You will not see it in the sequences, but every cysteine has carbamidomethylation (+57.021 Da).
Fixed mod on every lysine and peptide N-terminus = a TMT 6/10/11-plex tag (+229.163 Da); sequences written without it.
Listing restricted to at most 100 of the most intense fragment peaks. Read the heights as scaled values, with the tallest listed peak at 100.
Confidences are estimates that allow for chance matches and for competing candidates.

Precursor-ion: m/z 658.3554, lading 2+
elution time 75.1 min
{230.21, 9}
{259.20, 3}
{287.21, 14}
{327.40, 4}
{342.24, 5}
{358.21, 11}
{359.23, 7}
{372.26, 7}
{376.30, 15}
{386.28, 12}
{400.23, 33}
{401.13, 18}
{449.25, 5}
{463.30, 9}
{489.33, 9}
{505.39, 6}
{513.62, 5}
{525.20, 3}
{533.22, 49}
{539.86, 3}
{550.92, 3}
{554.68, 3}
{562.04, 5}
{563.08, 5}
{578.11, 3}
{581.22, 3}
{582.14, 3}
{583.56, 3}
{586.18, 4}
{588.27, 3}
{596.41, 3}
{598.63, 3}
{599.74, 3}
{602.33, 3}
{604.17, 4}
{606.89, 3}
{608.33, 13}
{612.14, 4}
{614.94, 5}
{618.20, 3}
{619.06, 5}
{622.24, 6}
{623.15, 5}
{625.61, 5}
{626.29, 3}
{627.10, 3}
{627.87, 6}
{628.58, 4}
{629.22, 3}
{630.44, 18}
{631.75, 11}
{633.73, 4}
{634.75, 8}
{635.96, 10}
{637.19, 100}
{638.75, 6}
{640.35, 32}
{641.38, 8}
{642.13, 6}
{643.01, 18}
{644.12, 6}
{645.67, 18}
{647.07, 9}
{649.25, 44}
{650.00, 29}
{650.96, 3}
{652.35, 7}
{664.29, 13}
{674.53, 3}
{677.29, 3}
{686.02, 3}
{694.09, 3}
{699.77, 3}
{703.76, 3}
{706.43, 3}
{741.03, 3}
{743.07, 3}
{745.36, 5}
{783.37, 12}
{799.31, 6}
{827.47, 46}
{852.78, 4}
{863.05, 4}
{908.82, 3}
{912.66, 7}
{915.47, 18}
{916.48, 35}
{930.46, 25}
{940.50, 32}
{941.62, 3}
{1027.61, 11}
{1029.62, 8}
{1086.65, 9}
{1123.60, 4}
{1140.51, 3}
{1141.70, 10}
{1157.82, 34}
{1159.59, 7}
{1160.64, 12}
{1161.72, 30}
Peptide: GVFMYISNR
Probability correct: 0.99
Modifications: only the fixed ones
Elemental formula: C57[13C]4H95N14[15N]O15S
Calculated monoisotopic mass: 1314.6957 Da
Matched intensity: 32%
Bond coverage: 8 of 8
Fragment ions: 259.20 = a1 | 287.21 = b1 | 358.21 = a2 or y3-18 | 376.30 = y3 | 386.28 = b2 | 489.33 = y4 | 505.39 = a3 | 533.22 = b3 | 649.25 = precursor-18(2+) | 652.35 = y5 | 664.29 = b4 | 783.37 = y6 | 827.47 = b5 | 930.46 = y7 | 940.50 = b6 | 941.62 = b6 13C | 1027.61 = b7 | 1029.62 = y8 | 1123.60 = b8-18 | 1141.70 = b8

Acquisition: Sample organism: Homo sapiens. Experimental condition: material: cells; health: high grade serous ovarian cancer; extract: acetyl-lysine peptide enrichment (acetylome); multiplexed conditions: cell line pairs (platinum-sensitive and resistant), carboplatin 8 h, 24 h or vehicle, plus bridge channel. The peptides come from proteins digested with trypsin. Spectra from Orbitrap Fusion, fragmentation method CID. Fragment masses are of low resolution, good to about 0.5 m/z.